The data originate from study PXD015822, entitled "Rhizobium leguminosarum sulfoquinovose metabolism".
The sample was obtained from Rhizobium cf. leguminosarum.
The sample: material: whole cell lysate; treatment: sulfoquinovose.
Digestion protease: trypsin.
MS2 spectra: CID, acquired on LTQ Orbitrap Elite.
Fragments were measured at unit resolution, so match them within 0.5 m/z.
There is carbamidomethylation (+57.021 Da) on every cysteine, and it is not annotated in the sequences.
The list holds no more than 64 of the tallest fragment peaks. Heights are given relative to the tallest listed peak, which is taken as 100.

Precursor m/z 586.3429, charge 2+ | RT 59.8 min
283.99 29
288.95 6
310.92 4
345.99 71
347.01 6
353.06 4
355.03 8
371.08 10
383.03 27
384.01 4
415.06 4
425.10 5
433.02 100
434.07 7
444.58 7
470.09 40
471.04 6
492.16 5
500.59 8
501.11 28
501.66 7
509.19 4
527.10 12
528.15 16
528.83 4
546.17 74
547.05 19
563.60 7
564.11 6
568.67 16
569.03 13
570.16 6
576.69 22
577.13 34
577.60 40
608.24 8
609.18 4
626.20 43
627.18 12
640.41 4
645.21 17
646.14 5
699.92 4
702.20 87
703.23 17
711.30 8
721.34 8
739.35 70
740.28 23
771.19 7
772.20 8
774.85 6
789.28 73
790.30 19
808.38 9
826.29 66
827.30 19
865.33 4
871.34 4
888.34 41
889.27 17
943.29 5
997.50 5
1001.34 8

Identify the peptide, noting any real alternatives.
#1 GLIVSGVLSGNR: 0.99

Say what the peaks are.
b3 (283.99), y2 (288.95), y3 (345.99), a4 (355.03), b4 (383.03), b4 isotope (384.01), y4-H2O (415.06), y4 (433.02), y4 isotope (434.07), y9^2 (444.58), b5 (470.09), b5 isotope (471.04), y10^2 (501.11), b6-H2O (509.19), b6 (527.10), y5-H2O (528.15), y5 (546.17), y5 isotope (547.05), p-H2O^2 (577.60), b7-H2O (608.24), b7 (626.20), y6 (645.21), y6 isotope (646.14), y7 (702.20), y7 isotope (703.23), a8 (711.30), b8-H2O (721.34), b8 (739.35), b8 isotope (740.28), y8-H2O (771.19), y8-NH3 (772.20), y8 (789.28), y8 isotope (790.30), b9-H2O (808.38), b9 (826.29), b9 isotope (827.30), b10-H2O (865.33), y9-NH3 (871.34), y9 (888.34), y9 isotope (889.27), b11 (997.50), y10 (1001.34)

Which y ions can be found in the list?
y2, y3, y4, y5, y6, y7, y8, y9 and y10.

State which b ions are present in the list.
b3, b4, b5, b6, b7, b8, b9 and b11.